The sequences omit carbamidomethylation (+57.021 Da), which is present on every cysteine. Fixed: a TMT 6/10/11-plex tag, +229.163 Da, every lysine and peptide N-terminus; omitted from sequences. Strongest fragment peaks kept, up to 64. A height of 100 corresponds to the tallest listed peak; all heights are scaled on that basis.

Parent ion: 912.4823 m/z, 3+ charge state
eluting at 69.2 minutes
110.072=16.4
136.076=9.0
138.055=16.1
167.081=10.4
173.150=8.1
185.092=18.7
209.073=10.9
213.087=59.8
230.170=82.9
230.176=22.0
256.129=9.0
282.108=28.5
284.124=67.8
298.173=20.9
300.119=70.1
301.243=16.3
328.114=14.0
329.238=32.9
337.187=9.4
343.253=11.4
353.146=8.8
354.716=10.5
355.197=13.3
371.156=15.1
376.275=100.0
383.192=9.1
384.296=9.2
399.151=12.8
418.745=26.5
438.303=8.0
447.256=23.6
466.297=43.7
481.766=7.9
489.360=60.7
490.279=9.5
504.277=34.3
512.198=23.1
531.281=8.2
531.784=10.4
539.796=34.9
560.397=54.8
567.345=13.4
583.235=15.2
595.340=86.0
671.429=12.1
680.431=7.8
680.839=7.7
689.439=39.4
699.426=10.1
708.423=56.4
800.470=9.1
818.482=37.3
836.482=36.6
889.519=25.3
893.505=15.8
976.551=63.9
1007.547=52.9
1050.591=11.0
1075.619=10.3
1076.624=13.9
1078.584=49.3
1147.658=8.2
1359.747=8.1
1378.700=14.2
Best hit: VHELQGNAPSDPDAVSAEEALK (prob. 99%)
Modifications: only the fixed ones; Formula: C112[13C]8H193N29[15N]2O41; Calculated monoisotopic mass: 2734.4179 Da; Mass error: +2.6 ppm; Explained intensity: 89%; Protein: Elongator complex protein 1 (ELP1, O95163); Residues: 858-879; Organism: Homo sapiens; Neutral mass: 2734.425 Da; Residues the ladder does not order: P9-A14
Assignments:
  376.275 y1
  595.340 b3
  230.170 tag ion
  300.119 internal-PSD
  284.124 internal-PDA
  976.551 y7
  489.360 y2
  213.087 internal-DP
  708.423 b4
  560.397 y3
  1007.547 b7
  1078.584 b8
  466.297 b2
  689.439 y4
  818.482 y5
  836.482 b5
  539.796 b8++
  504.277 b7++
  329.238 b1
  282.108 internal-PSD-H2O
  418.745 b5++
  889.519 y6
  447.256 b6++
  512.198 internal-PSDPD
  298.173 b3++
  185.092 internal-PS
  110.072 H immonium
  301.243 a1
  893.505 b6
  583.235 internal-PSDPDA
  371.156 internal-APSD
  328.114 internal-DPD
  567.345 a3
  399.151 internal-DPDA
  671.429 y4-H2O
  1050.591 a8
  354.716 b4++
  531.784 b8-NH3++ 13C
  167.081 internal-PS-H2O
  1075.619 y8
  800.470 y5-H2O
  383.192 internal-PDAV
  256.129 internal-APS
  531.281 b8-NH3++
  438.303 a2
  680.431 a4
  680.839 b11-NH3++

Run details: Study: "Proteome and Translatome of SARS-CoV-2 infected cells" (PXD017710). The specimen is from Homo sapiens. Conditions of this sample: run type: fraction series; material: cells; fraction: 3. The sample was digested using trypsin. Precursors were fragmented using HCD; instrument: Q Exactive HF.